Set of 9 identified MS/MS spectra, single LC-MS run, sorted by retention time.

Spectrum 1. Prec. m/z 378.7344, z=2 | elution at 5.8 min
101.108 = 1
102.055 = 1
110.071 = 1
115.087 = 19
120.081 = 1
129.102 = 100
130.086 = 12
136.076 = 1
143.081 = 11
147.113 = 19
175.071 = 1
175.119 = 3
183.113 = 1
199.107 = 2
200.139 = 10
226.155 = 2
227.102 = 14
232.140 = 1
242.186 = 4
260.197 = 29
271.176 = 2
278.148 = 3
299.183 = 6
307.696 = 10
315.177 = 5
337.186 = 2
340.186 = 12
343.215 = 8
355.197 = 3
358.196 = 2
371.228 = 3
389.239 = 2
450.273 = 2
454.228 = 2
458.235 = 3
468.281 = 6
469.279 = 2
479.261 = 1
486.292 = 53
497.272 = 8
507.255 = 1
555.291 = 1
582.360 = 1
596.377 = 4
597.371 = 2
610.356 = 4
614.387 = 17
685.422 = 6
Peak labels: 147.113: y1, 260.197: y2, 389.239: y3, 486.292: y4, 614.387: y5, 307.696: y5++, 685.422: y6, 343.215: y6++, 143.081: b2, 271.176: b3, 497.272: b5, 610.356: b6, 129.102: y1-H2O, 130.086: y1-NH3, 242.186: y2-H2O, 371.228: y3-H2O, 468.281: y4-H2O, 596.377: y5-H2O, 299.183: y5-NH3++, 479.261: b5-H2O, 115.087: a2, 469.279: a5, 582.360: a6, 199.107: int PE-CO, 200.139: int AK, 226.155: int KP, 227.102: int PE, 337.186: int KPE-H2O, 340.186: int PEL, 355.197: int KPE, 101.108: immonium K, 102.055: immonium E
Proposed peptide: AAKPELK
Assignment confidence: very strong
Alternatives: -
Modified residues: none; Elemental formula: C34H61N9O10; Intensity explained: 93%; Bond coverage: 6 of 6; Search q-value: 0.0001

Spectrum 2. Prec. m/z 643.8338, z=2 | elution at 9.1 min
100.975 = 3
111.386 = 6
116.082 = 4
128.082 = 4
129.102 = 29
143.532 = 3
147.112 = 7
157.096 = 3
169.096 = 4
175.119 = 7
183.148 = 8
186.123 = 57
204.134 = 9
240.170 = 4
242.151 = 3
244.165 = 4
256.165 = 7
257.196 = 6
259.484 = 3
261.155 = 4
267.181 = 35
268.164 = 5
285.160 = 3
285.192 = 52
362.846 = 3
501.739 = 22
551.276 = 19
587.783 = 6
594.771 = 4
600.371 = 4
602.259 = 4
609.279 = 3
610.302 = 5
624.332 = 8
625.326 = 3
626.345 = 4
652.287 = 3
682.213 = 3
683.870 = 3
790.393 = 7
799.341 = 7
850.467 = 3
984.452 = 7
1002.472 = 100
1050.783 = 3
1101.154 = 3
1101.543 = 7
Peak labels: 147.112: y1, 204.134: y2, 790.393: y7, 1002.472: y9, 501.739: y9++, 1101.543: y10, 551.276: y10++, 186.123: b2, 285.192: b3, 129.102: y1-H2O, 984.452: y9-H2O, 169.096: b2-NH3, 267.181: b3-H2O, 268.164: b3-NH3, 257.196: a3
Proposed peptide: GKVPDAEKEEGK
Assignment confidence: strong
Alternatives: -
Modified residues: none; Elemental formula: C54H91N15O21; Intensity explained: 72%; Bond coverage: 5 of 11; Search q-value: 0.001; Source protein: Protein TIC 100 (AXG93_4273s1270, A0A176VGH9)

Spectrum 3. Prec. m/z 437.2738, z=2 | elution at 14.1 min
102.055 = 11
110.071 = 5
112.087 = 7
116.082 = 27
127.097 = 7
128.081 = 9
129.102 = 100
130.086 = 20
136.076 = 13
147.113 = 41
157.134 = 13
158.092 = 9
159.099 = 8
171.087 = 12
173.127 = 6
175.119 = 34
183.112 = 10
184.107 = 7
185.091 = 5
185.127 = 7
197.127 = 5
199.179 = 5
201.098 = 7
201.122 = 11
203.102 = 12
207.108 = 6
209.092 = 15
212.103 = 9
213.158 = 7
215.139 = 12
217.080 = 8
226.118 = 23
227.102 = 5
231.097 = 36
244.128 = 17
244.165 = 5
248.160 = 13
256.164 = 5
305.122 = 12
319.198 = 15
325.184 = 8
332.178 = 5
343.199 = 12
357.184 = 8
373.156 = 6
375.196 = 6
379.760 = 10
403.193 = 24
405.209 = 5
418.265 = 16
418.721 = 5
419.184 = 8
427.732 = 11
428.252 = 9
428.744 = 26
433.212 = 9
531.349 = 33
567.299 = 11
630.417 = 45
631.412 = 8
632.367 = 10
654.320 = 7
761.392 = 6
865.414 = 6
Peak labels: 147.113: y1, 248.160: y2, 319.198: y3, 418.265: y4, 531.349: y5, 630.417: y6, 379.760: y7++, 244.128: b2, 343.199: b3, 129.102: y1-H2O, 130.086: y1-NH3, 201.122: y4-NH3++, 226.118: b2-H2O, 227.102: b2-NH3, 325.184: b3-H2O
Proposed peptide: DKVIVATK
Assignment confidence: very strong
Alternatives: -
Modified residues: none; Elemental formula: C39H72N10O12; Intensity explained: 42%; Bond coverage: 7 of 7; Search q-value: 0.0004

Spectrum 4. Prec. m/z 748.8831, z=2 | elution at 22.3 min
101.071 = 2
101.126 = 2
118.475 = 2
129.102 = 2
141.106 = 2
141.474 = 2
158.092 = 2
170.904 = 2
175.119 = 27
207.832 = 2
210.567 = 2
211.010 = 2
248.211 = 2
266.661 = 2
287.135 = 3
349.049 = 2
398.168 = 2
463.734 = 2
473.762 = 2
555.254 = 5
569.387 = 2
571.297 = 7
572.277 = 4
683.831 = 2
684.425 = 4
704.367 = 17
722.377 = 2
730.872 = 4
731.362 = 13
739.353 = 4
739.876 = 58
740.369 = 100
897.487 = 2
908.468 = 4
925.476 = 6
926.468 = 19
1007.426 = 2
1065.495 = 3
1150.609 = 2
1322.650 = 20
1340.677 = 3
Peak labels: 175.119: y1, 572.277: y5, 926.468: y9, 463.734: y9++, 287.135: b3, 571.297: b5, 925.476: b9, 1150.609: b11, 1322.650: b13, 158.092: y1-NH3, 555.254: y5-NH3, 398.168: b4-NH3, 908.468: b9-NH3, 101.071: a1, 897.487: a9, 739.876: prec-H2O++, 740.369: prec-NH3++
Proposed peptide: QSAQRPGSLPQGDR
Assignment confidence: strong
Alternatives: -
Modified residues: none; Elemental formula: C60H101N23O22; Intensity explained: 76%; Bond coverage: 5 of 13; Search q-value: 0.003

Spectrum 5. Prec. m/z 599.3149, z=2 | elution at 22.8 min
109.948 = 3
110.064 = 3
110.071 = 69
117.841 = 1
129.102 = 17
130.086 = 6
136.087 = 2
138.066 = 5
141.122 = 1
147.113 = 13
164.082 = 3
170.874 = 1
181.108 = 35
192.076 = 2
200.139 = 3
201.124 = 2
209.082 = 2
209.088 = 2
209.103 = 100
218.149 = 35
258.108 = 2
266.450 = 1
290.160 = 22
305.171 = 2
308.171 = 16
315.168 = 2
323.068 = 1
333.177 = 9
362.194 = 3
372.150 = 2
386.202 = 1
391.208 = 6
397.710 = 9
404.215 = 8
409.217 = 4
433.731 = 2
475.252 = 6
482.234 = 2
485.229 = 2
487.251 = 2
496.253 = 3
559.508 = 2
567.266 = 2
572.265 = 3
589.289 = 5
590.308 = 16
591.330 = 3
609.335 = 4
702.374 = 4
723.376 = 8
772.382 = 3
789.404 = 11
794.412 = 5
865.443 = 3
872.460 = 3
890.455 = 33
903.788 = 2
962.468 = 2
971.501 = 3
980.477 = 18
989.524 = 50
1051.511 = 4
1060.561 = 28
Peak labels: 147.113: y1, 218.149: y2, 333.177: y3, 404.215: y4, 475.252: y5, 589.289: y6, 702.374: y7, 789.404: y8, 890.455: y9, 989.524: y10, 1060.561: y11, 209.103: b2, 308.171: b3, 409.217: b4, 496.253: b5, 609.335: b6, 305.171: b6++, 723.376: b7, 362.194: b7++, 794.412: b8, 397.710: b8++, 865.443: b9, 980.477: b10, 1051.511: b11, 129.102: y1-H2O, 130.086: y1-NH3, 200.139: y2-H2O, 201.124: y2-NH3, 315.168: y3-H2O, 386.202: y4-H2O, 572.265: y6-NH3, 772.382: y8-NH3, 872.460: y9-H2O, 971.501: y10-H2O, 290.160: b3-H2O, 391.208: b4-H2O, 591.330: b6-H2O, 962.468: b10-H2O, 482.234: b10-NH3++, 181.108: a2, 590.308: prec-H2O++, 258.108: int AAD, 372.150: int NAAD, 110.071: immonium H
Proposed peptide: HAVTSLNAADAK
Assignment confidence: very strong
Alternatives: -
Modified residues: none; Elemental formula: C50H84N16O18; Intensity explained: 94%; Bond coverage: 11 of 11; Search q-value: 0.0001

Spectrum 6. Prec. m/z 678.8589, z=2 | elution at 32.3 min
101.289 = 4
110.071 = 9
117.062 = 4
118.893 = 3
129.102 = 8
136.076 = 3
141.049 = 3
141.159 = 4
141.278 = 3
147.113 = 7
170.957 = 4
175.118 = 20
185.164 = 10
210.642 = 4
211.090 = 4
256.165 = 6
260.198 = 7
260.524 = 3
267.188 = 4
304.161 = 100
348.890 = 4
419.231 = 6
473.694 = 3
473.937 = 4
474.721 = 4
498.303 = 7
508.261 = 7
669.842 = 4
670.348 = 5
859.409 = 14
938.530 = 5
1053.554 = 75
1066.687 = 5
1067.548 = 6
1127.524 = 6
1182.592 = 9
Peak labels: 175.118: y1, 304.161: y2, 859.409: y7, 508.261: y8++, 498.303: b4, 938.530: b8, 1053.554: b9, 1182.592: b10, 1127.524: y9-NH3, 185.164: a2, 670.348: prec-NH3++
Proposed peptide: VIERPLTEDER
Assignment confidence: very strong
Alternatives: -
Modified residues: none; Elemental formula: C57H97N17O21; Intensity explained: 69%; Bond coverage: 5 of 10; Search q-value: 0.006

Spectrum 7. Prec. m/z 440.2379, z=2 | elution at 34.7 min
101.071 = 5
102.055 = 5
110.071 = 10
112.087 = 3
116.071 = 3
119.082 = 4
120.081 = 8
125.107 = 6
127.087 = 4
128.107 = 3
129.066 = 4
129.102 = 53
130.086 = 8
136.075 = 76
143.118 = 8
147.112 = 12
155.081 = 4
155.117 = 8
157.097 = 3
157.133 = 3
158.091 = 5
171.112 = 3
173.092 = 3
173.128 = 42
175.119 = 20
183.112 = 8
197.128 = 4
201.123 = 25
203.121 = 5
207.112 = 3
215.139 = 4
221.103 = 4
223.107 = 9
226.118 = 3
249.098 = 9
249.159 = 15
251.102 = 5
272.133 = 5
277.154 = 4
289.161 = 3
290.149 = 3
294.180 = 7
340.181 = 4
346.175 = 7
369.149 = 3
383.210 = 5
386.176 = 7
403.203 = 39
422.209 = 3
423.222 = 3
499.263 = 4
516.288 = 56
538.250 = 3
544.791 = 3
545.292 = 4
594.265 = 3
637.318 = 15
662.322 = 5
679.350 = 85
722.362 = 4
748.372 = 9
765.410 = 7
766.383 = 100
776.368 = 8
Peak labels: 175.119: y1, 289.161: y2, 403.203: y3, 516.288: y4, 679.350: y5, 340.181: y5++, 766.383: y6, 201.123: b2, 158.091: y1-NH3, 272.133: y2-NH3, 386.176: y3-NH3, 499.263: y4-NH3, 662.322: y5-NH3, 748.372: y6-H2O, 183.112: b2-H2O, 346.175: b3-H2O, 173.128: a2, 223.107: int SY-CO, 249.159: int YL-CO, 251.102: int SY, 277.154: int YL, 112.087: immonium R-NH3, 136.075: immonium Y
Proposed peptide: LSYLNNR
Assignment confidence: very strong
Alternatives: -
Modified residues: none; Elemental formula: C38H62N12O12; Intensity explained: 67%; Bond coverage: 6 of 6; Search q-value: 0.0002; Source protein: tripeptidyl-peptidase II (AXG93_2415s1050, A0A176VXA7)

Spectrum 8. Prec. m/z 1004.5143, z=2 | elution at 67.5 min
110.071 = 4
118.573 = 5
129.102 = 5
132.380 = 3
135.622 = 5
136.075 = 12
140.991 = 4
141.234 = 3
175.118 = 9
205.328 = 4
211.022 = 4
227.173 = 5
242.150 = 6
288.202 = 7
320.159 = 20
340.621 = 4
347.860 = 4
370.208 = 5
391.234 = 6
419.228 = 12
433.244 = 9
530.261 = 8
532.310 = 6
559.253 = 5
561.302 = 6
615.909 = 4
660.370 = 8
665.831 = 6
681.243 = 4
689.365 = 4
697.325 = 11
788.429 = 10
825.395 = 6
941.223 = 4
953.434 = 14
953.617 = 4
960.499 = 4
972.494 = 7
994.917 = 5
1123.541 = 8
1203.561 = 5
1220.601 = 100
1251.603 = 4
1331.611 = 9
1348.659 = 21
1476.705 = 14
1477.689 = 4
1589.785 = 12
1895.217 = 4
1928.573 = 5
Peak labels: 175.118: y1, 697.325: y7, 953.434: y9, 1123.541: y11, 1220.601: y12, 1348.659: y13, 1476.705: y14, 1589.785: y15, 320.159: b3, 419.228: b4, 532.310: b5, 660.370: b6, 788.429: b7, 1203.561: y12-NH3, 665.831: y13-H2O++, 129.102: a2, 391.234: a4, 242.150: int LQ, 370.208: int LQQ, 433.244: int GYVL, 136.075: immonium Y
Proposed peptide: VGYVLQQPGIQQGGSASYR
Assignment confidence: very strong
Alternatives: -
Modified residues: none; Elemental formula: C88H138N26O28; Intensity explained: 69%; Bond coverage: 9 of 18; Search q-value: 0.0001

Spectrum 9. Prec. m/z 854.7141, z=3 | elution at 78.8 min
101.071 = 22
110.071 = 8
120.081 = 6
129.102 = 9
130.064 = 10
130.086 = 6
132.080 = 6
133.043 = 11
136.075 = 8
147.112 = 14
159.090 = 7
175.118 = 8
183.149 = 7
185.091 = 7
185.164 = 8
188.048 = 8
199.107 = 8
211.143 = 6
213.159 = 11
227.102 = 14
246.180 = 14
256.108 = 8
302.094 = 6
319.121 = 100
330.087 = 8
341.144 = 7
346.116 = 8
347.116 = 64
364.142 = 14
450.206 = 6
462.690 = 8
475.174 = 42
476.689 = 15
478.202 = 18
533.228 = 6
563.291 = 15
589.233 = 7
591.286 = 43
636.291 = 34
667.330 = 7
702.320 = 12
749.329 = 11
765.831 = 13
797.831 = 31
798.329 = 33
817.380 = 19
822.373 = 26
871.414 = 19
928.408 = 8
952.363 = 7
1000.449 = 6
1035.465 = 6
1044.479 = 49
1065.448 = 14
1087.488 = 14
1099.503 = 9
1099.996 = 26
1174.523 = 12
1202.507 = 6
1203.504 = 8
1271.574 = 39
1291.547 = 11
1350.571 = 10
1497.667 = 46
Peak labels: 147.112: y1, 246.180: y2, 667.330: y5, 871.414: y7, 1000.449: y8, 1087.488: y9, 1174.523: y10, 1271.574: y11, 636.291: y11++, 1497.667: y13, 1044.479: y18++, 347.116: b2, 475.174: b3, 952.363: b7, 476.689: b7++, 1065.448: b8, 533.228: b8++, 1291.547: b10, 129.102: y1-H2O, 130.086: y1-NH3, 1035.465: y18-H2O++, 1099.503: y19-H2O++, 1099.996: y19-NH3++, 133.043: a1, 319.121: a2, 183.149: int LP-CO, 185.091: int PS, 199.107: int PE-CO, 211.143: int LP, 227.102: int PE, 341.144: int PQD, 478.202: int PQDH, 591.286: int PQDHL, 101.071: immonium Q, 110.071: immonium H, 120.081: immonium F, 136.075: immonium Y, 159.090: immonium W
Proposed peptide: C(cam)WQPQDHLPEPSSEGFYEEVK
Assignment confidence: very strong
Alternatives: -
Modified residues: carbamidomethylation on C1; Elemental formula: C114H160N28O38S; Intensity explained: 71%; Bond coverage: 12 of 20; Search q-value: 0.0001; Source protein: Acyl-[acyl-carrier-protein] desaturase (AXG93_4548s1100, A0A176W9S2)

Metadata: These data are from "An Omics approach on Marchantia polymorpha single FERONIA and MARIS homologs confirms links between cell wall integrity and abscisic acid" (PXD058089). Biological source: Marchantia polymorpha. Sample details: run type: fraction series; material: thallus with rhizoids; pooled conditions: Tak-1, Tak-2, Mpfer-1, Mpmri-1; extract: strong cation exchange fractionation; fraction: SCX fraction 7. Enzymatic digestion was performed using trypsin. Note that the data were acquired on Q Exactive Plus with HCD fragmentation.